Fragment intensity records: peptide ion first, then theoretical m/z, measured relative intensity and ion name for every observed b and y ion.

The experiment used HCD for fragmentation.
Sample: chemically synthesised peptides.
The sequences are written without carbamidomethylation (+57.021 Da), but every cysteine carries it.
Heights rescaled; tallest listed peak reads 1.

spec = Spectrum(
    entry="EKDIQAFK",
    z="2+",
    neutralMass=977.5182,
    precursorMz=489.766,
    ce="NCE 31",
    data=[(147.113,0.39,"y1"),(258.145,0.04,"b2"),(294.181,0.36,"y2"),(365.218,0.40,"y3"),(373.172,0.07,"b3"),(425.245,0.18,"y7^2"),(486.256,0.02,"b4"),(493.277,0.33,"y4"),(606.361,0.29,"y5"),(614.314,0.01,"b5"),(685.352,0.03,"b6"),(721.388,1.00,"y6"),(832.420,0.03,"b7"),(849.483,0.03,"y7")]
)

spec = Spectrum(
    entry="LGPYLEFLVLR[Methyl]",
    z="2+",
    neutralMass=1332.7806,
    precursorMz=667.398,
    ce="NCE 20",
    data=[(171.113,0.01,"b2"),(189.135,0.04,"y1"),(268.166,0.02,"b3"),(302.219,0.05,"y2"),(401.287,0.07,"y3"),(431.229,0.06,"b4"),(514.371,0.06,"y4"),(544.313,0.14,"b5"),(582.345,1.00,"y9^2"),(610.856,0.17,"y10^2"),(661.440,0.15,"y5"),(673.356,0.08,"b6"),(790.482,0.27,"y6"),(820.424,0.03,"b7"),(903.566,0.13,"y7"),(933.508,0.04,"b8"),(1032.576,0.04,"b9"),(1066.630,0.04,"y8"),(1145.661,0.02,"b10"),(1163.682,0.02,"y9"),(1220.704,0.02,"y10")]
)

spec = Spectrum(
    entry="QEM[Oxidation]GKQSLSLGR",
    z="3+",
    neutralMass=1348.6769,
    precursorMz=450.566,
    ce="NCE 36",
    data=[(175.119,0.16,"y1"),(232.140,0.20,"y2"),(345.224,0.21,"y3"),(432.257,1.00,"y4"),(444.767,0.01,"y8^2"),(462.165,0.01,"b4"),(545.341,0.21,"y5"),(590.260,0.04,"b5"),(632.373,0.36,"y6"),(760.431,0.16,"y7"),(888.526,0.02,"y8"),(945.548,0.02,"y9")]
)